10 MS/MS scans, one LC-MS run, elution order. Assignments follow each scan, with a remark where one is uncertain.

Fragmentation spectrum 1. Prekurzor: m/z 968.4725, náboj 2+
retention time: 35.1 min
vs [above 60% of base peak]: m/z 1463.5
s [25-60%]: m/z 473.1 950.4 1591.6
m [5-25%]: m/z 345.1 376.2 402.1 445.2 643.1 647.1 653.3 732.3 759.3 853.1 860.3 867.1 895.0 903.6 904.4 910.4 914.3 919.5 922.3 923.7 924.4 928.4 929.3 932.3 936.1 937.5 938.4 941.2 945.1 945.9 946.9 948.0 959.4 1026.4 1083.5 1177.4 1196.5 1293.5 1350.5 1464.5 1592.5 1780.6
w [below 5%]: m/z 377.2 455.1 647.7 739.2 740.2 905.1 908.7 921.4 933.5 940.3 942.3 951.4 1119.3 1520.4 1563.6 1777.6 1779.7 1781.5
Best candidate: [TMT6plex]-DGAP[Oxidation]GPP[Oxidation]GPP[Oxidation]GPP[Oxidation]GFP[Oxidation]GR [65%] or [TMT6plex]-DGAP[Oxidation]GPP[Oxidation]GPP[Oxidation]GP[Oxidation]P[Oxidation]GFPGR [5%] or something unlisted [30%]
Ion assignments (first sequence): y(3) or b(1) = 345.1 | b(2) = 402.1 | a(3) = 445.2 | b(3)-H2O = 455.1 | b(3) = 473.1 | b(5) = 643.1 | y(15)²⁺ = 732.3 | b(6) = 740.2 | y(7) = 759.3 | b(8) = 910.4 | y(9) = 929.3 | p-H2O²⁺ = 959.4 | y(10) = 1026.4 | y(11) = 1083.5 | b(11) = 1177.4 | y(12) = 1196.5 | y(13) = 1293.5 | y(14) = 1350.5 | y(15) = 1463.5 | y(15) 13C = 1464.5 | a(15) = 1563.6 | y(17) = 1591.6 | y(17) 13C = 1592.5

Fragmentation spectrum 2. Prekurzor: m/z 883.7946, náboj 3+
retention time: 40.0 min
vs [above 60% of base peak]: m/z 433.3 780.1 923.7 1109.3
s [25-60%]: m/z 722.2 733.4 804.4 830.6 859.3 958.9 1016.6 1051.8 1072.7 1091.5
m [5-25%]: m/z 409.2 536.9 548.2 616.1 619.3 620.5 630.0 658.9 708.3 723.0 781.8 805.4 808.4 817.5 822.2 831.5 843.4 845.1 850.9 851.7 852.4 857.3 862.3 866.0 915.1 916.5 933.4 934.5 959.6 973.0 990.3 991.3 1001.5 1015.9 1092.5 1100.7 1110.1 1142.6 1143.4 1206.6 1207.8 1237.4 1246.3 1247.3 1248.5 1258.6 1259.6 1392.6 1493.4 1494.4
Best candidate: [TMT6plex]-K[TMT6plex]TEPSAWGQDTGEANAN[Deamidated]GK[TMT6plex] [99%]
Cleavages seen: 13 of 18
Ion assignments: b(3)²⁺ = 409.2 | y(2) = 433.3 | b(6)²⁺ = 536.9 | y(3) = 548.2 | y(4) = 619.3 | y(4) 13C = 620.5 | b(7)²⁺ = 630.0 | b(9)²⁺ = 722.2 | y(5) = 733.4 | b(10)²⁺ = 780.1 | y(6) = 804.4 | y(6) 13C = 805.4 | b(3) = 817.5 | b(11)²⁺ = 830.6 | b(12)²⁺ = 859.3 | y(7)-NH3 = 916.5 | b(13)²⁺ = 923.7 | y(7) = 933.4 | b(14)²⁺ = 958.9 | y(8) = 990.3 | y(8) 13C = 991.3 | b(5) = 1001.5 | b(15)²⁺ = 1015.9 | b(16)²⁺ = 1051.8 | b(6) = 1072.7 | y(9) = 1091.5 | y(9) 13C = 1092.5 | b(17)²⁺ = 1109.3 | y(10) = 1206.6 | b(7) = 1258.6 | b(7) 13C = 1259.6

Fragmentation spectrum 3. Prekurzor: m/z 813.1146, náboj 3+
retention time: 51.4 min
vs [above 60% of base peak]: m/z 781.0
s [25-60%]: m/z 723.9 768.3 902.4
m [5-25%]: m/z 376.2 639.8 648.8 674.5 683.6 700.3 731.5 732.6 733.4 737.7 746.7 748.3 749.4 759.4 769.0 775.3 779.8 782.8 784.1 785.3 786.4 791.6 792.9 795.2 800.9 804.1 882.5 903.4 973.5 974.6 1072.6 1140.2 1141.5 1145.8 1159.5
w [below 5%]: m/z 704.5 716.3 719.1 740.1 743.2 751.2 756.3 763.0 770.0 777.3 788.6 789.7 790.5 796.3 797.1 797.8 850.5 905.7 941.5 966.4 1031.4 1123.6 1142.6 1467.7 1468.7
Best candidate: [TMT6plex]-SLVVSPESIHSVAPENEGK[TMT6plex] [90%]
Cleavages seen: 8 of 18
Peptide ends: one end was not made by the enzyme
Ion assignments: y(1) = 376.2 | b(10)²⁺ or y(10)-H2O²⁺ = 639.8 | y(10)²⁺ = 648.8 | b(11)-H2O²⁺ = 674.5 | b(11)²⁺ = 683.6 | b(12)-H2O²⁺ = 723.9 | b(12)²⁺ = 732.6 | b(13)-H2O²⁺ = 759.4 | b(13)²⁺ = 768.3 | y(6) = 902.4 | y(6) 13C = 903.4 | y(15)²⁺ = 905.7 | b(7) = 941.5 | y(7) = 973.5 | y(7) 13C = 974.6 | b(18)²⁺ = 1031.4 | y(8) = 1072.6 | b(9)-H2O = 1123.6 | b(9) = 1141.5 | b(9) 13C = 1142.6 | y(9) = 1159.5

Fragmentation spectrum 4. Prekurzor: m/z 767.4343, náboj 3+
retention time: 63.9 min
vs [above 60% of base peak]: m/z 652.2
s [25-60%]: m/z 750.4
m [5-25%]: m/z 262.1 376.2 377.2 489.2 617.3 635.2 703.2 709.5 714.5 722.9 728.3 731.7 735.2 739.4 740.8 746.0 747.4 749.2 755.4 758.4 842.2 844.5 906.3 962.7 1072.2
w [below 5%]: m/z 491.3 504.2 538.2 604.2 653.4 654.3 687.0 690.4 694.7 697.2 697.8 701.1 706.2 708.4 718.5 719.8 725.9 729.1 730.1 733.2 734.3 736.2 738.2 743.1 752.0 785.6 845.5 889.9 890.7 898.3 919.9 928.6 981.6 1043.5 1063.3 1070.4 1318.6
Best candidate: [TMT6plex]-VDTNSPSIFQHLNQLK[TMT6plex] picked at isotope +1 [99%]
Cleavages seen: 7 of 15
Ion assignments: y(1) = 376.2 | y(2) = 489.2 | y(3) = 617.3 | b(11)²⁺ or b(5)-H2O = 728.3 | y(5) = 844.5 | b(14)²⁺ = 906.3 | y(14)²⁺ = 928.6 | b(15)²⁺ = 962.7 | y(6) = 981.6 | b(8) = 1043.5 | b(10) = 1318.6

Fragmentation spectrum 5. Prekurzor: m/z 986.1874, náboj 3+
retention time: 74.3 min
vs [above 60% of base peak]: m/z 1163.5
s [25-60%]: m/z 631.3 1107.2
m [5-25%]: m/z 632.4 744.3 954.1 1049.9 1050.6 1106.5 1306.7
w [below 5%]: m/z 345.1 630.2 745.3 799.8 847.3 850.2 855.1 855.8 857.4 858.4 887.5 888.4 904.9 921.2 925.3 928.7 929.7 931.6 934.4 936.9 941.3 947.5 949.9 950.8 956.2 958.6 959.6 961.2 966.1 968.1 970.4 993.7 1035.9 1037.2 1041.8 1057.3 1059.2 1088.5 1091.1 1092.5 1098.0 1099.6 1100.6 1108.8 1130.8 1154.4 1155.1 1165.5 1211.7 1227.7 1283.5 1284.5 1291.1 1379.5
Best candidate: [TMT6plex]-N[Deamidated]GPGFHNDVDGSSTIQELLIPASK[TMT6plex] picked at isotope +1 [50%] or [TMT6plex]-NGPGFHN[Deamidated]DVDGSSTIQELLIPASK[TMT6plex] picked at isotope +1 [15%] or something unlisted [35%]
Ion assignments (first sequence): b(1) = 345.1 | y(4) = 631.3 | y(4) 13C = 632.4 | y(5) = 744.3 | y(5) 13C = 745.3 | b(15)-H2O²⁺ = 855.8 | y(6) = 857.4 | y(6) 13C = 858.4 | y(7) = 970.4 | b(19)²⁺ = 1106.5 | b(20)²⁺ = 1163.5 | b(10) = 1283.5 | b(10) 13C = 1284.5

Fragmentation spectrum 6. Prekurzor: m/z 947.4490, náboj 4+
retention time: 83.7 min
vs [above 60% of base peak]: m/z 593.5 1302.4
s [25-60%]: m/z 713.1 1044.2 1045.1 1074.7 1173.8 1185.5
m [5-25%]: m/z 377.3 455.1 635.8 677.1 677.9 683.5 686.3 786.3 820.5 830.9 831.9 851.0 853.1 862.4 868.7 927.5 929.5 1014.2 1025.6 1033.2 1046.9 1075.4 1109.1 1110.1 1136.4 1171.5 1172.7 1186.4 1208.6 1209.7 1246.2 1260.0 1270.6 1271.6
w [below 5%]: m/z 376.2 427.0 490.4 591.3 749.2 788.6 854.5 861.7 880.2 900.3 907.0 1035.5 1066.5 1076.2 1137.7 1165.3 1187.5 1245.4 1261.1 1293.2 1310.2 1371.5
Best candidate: [TMT6plex]-LGLGIDEDEVTAEEPSAAVPDEIPPLEGDEDASR, carrying a sodium ion in place of a proton (+21.982 Da) at an undetermined site [40%] or something unlisted [60%]
Ion assignments: y(11)²⁺ = 593.5 | b(5) = 683.5 | b(11)²⁺ = 686.3 | y(7) = 749.2 | b(13)²⁺ = 786.3 | b(14)²⁺ = 851.0 | b(7) = 927.5 | b(18)²⁺ = 1014.2 | y(20)²⁺ = 1044.2 | b(9) = 1171.5 | y(11) = 1185.5 | y(11) 13C = 1186.4 | y(23)²⁺ = 1208.6 | b(10) = 1270.6 | b(10) 13C = 1271.6 | b(11) = 1371.5

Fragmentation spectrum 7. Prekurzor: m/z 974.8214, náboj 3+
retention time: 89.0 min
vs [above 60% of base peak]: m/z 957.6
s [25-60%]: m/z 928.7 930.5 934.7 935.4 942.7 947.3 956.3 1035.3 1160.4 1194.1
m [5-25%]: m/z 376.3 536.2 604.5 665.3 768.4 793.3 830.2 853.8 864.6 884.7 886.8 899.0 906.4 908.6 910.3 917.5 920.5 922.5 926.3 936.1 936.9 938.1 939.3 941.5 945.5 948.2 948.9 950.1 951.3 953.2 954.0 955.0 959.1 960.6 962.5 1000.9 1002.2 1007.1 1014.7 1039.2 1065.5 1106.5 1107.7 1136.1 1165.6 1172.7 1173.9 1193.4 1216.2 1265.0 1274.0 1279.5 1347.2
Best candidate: [TMT6plex]-DVTELSQYLQESTYELQEC[Carbamidomethyl]K[TMT6plex] picked at isotope +1 [90%]
Cleavages seen: 9 of 19
Ion assignments: y(1) = 376.3 | y(2) = 536.2 | y(3) = 665.3 | b(11)²⁺ = 768.4 | y(4) = 793.3 | y(5) = 906.4 | y(13)²⁺ = 960.6 | y(6) = 1035.3 | b(8) = 1165.6 | b(18)²⁺ = 1193.4

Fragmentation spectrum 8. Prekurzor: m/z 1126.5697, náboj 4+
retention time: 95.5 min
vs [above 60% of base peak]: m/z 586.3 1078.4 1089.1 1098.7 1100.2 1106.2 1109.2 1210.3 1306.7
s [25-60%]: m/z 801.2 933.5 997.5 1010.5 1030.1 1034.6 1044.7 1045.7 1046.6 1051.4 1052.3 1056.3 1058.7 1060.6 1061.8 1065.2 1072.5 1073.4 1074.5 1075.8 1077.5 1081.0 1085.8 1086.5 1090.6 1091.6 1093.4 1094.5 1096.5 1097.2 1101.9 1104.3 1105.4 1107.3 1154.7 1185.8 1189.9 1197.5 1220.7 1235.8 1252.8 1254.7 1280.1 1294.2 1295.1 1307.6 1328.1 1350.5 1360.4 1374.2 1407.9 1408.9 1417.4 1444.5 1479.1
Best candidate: no confident match

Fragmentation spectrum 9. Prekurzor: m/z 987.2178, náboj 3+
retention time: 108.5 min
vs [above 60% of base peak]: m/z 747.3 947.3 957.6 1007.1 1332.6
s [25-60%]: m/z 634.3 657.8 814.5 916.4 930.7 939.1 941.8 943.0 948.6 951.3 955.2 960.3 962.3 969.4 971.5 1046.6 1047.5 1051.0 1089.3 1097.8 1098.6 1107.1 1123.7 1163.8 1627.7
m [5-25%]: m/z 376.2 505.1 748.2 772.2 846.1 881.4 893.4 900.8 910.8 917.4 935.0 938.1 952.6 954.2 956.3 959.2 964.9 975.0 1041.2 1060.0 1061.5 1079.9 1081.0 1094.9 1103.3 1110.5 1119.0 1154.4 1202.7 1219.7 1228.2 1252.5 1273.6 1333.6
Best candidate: [TMT6plex]-AVN[Deamidated]SVASTTGTLPWANLVSILEEK[TMT6plex] [85%] or something unlisted [15%]
Cleavages seen: 12 of 23
Ion assignments: y(1) = 376.2 | y(2) = 505.1 | y(3) = 634.3 | b(12)-H2O²⁺ = 657.8 | y(4) = 747.3 | y(4) 13C = 748.2 | b(6) = 772.2 | y(12)²⁺ = 814.5 | b(16)²⁺ = 900.8 | y(6) = 947.3 | b(17)-H2O²⁺ = 948.6 | b(17)²⁺ = 957.6 | b(8) = 960.3 | b(18)²⁺ = 1007.1 | y(7) = 1046.6 | y(7) 13C = 1047.5 | y(17)²⁺ or b(19)²⁺ = 1051.0 | b(9) = 1061.5 | y(18)²⁺ = 1094.9 | b(20)²⁺ = 1107.1 | b(21)²⁺ = 1163.8 | b(22)²⁺ = 1228.2 | y(9) = 1273.6 | b(12) = 1332.6 | b(12) 13C = 1333.6 | y(12) = 1627.7

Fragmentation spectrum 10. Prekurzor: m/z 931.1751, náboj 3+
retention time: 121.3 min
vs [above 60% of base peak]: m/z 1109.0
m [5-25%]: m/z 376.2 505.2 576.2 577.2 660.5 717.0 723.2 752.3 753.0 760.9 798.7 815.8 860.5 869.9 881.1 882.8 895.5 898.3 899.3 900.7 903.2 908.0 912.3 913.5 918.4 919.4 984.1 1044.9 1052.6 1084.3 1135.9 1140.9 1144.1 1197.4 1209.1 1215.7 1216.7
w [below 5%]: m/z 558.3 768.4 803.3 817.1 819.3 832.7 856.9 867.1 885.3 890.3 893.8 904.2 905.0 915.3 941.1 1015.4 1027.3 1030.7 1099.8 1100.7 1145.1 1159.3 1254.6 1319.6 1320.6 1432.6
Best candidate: [TMT6plex]-LN[Deamidated]LLDLDYELAEQLDNIAEK[TMT6plex] [80%] or something unlisted [20%]
Ion assignments: y(1) = 376.2 | y(2) = 505.2 | y(3)-H2O = 558.3 | y(3) = 576.2 | y(3) 13C = 577.2 | b(10)²⁺ = 717.0 | y(5) = 803.3 | b(13)²⁺ = 881.1 | y(13)²⁺ = 882.8 | b(6)-NH3 = 895.5 | y(6) = 918.4 | b(17)²⁺ = 1109.0 | b(18)²⁺ = 1144.1 | b(9) = 1319.6 | b(10) = 1432.6

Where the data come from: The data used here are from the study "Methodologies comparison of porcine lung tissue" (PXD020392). Material from Sus scrofa domesticus was analysed. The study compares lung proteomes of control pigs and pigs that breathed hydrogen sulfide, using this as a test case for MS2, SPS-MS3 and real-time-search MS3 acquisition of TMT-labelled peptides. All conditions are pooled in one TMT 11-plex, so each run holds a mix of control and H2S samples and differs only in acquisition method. Experimental condition: material: lung tissue; tmt mix: control and hydrogen sulfide inhalation lung samples; fraction: fraction 4. Enzymatic digestion was performed using trypsin. Note that the data were acquired on Orbitrap Fusion Lumos with CID fragmentation. Expect fragment mass errors of up to 0.5 m/z.